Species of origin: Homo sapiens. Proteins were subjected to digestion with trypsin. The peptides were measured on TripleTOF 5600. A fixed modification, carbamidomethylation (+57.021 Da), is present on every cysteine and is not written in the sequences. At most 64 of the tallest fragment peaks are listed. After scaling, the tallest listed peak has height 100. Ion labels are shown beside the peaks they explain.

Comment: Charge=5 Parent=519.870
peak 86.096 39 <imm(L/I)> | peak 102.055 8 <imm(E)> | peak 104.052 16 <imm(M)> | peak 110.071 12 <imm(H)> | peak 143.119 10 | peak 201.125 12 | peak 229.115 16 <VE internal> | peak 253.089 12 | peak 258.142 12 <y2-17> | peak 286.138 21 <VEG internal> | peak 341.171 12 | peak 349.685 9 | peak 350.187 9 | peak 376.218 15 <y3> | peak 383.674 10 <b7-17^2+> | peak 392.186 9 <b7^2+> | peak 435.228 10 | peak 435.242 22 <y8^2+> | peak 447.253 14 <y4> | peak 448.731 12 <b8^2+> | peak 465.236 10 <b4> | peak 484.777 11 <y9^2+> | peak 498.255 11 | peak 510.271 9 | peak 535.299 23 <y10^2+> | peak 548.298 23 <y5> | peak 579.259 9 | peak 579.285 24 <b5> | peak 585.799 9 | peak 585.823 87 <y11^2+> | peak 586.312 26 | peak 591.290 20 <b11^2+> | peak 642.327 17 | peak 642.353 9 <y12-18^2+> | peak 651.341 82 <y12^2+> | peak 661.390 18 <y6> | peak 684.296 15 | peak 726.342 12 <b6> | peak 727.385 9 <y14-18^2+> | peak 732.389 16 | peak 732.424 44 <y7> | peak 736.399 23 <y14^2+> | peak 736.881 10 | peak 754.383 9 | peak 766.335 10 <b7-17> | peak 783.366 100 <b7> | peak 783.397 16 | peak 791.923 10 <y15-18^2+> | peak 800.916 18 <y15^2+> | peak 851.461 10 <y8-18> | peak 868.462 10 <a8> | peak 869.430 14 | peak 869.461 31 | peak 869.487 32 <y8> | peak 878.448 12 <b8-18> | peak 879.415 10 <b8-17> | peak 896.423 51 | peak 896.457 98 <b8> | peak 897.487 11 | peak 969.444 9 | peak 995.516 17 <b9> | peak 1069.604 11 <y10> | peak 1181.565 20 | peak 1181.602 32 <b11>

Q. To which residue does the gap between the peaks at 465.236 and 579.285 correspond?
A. It works out to 114.049, which fits asparagine (N) (residue mass 114.043).

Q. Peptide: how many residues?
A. 24 amino acid residues.

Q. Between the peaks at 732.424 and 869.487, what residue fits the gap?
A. The gap is 137.063, which matches histidine (H), residue mass 137.059.

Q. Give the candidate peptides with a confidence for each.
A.
1. VIHDNFGIVEGLMTTVHAITATQK (confidence 99%)

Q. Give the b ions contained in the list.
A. b4, b5, b6, b7, b8, b9 and b11.

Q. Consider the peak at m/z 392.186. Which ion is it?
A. The ion at m/z 392.186 is b7^2+, corresponding to the first 7 residues (VIHDNFG), charge 2+.

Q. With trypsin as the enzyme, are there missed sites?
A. None were missed.

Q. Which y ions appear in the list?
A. y3, y4, y5, y6, y7, y8, y9, y10, y11, y12, y14 and y15.